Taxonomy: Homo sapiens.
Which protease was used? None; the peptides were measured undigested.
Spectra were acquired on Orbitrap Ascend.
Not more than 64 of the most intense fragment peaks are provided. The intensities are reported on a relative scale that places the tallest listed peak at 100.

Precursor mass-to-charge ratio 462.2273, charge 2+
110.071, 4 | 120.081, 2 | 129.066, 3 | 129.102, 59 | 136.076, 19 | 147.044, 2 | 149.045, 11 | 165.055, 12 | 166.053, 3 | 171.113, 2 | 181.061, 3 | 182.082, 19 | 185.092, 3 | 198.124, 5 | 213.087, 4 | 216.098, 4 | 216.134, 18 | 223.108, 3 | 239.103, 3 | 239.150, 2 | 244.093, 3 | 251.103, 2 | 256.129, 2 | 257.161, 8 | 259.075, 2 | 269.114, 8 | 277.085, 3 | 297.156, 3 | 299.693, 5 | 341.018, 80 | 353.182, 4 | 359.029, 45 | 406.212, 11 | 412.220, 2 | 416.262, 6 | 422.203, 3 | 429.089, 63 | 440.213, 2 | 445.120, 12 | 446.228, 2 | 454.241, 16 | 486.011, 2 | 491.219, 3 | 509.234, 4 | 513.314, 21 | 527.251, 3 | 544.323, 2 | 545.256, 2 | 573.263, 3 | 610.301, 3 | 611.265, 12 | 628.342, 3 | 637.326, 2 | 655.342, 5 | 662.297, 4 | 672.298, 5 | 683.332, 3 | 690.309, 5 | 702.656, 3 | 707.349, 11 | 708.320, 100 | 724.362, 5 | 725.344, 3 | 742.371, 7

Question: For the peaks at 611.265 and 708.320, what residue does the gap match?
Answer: The difference is 97.055, which corresponds to proline (P), residue mass 97.053.

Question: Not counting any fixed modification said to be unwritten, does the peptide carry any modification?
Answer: No, nothing to report.

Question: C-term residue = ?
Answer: Tyrosine, symbol Y.

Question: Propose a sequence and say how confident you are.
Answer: SKPPGTSSY
P(correct): 0.95

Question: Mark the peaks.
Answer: y7 (708.320); y1 (182.082); immonium Y (136.076); b2 (216.134); y6 (611.265); y2 (269.114); b8 (742.371); y7-H2O (690.309); b7 (655.342); b8-H2O (724.362); b2-H2O (198.124); int. PPGT (353.182); b8-NH3 (725.344); y2-H2O (251.103); b7-H2O (637.326); int. PGT (256.129); int. PPGTS (440.213)

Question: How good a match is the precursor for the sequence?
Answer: Against the calculated m/z of 462.2271, the error is +0.5 ppm.

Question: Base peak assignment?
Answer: m/z 708.320: y7, the last 7 residues (PPGTSSY), charge 1+.

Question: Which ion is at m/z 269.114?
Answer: What appears at m/z 269.114 is y2, namely the last 2 residues (SY), charge 1+.